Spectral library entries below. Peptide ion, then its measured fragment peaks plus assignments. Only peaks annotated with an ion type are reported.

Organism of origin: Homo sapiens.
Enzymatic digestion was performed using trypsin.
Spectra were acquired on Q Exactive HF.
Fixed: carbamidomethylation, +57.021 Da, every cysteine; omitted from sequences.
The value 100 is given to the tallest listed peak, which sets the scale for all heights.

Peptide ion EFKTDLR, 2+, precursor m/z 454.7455
158.093	5	y1-NH3
175.118	20	y1
271.177	6	y2-NH3
288.203	100	y2
403.232	2	y3
488.250	2	b4-H2O
504.280	14	y4
506.267	22	b4
621.292	14	b5
Assignment confidence: good, 95%

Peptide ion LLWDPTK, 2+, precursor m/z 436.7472
147.112	25	y1
159.091	12	imm. W
171.113	6	PT-CO internal
199.108	12	PT internal
199.180	69	a2
227.174	14	b2
230.150	6	y2-H2O
248.161	16	y2
327.203	11	y3-H2O
345.212	100	y3
460.241	16	y4
646.322	25	y5
759.404	12	y6
Assignment confidence: firm, 99%

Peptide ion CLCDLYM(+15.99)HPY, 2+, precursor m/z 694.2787
235.116	6	HP internal
246.126	100	a2
274.125	17	b2
276.064	7	CD internal
277.155	3	LY internal
279.132	19	y2
389.150	9	LCD internal
398.178	6	y3-H2O
416.190	12	y3
434.148	6	b3
448.159	4	YM(+15.99)H internal
549.187	5	b4
563.222	6	y4
662.290	6	y5-CH4SO
726.296	6	y5
954.408	6	y7
1114.427	6	y8
Assignment confidence: firm, 99%

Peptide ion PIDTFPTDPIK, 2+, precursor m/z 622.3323
147.112	20	y1
183.149	100	a2
201.122	3	ID-CO internal
211.144	27	b2
217.082	3	DT internal
229.119	3	ID internal
260.196	6	y2
296.123	6	PTD-H2O internal
314.134	18	PTD internal
326.170	26	b3
330.165	3	IDT internal
357.250	54	y3
409.206	8	b4-H2O
411.187	2	PTDP internal
427.222	8	b4
472.277	6	y4
546.296	4	a5
556.272	3	b5-H2O
574.288	5	b5
652.364	4	y6-H2O
670.376	37	y6
817.453	8	y7
869.399	2	b8-H2O
887.422	3	b8
918.493	11	y8
1015.520	3	y9-H2O
1016.494	3	y9-NH3
1033.509	26	y9
1146.613	7	y10
Assignment confidence: firm, 99%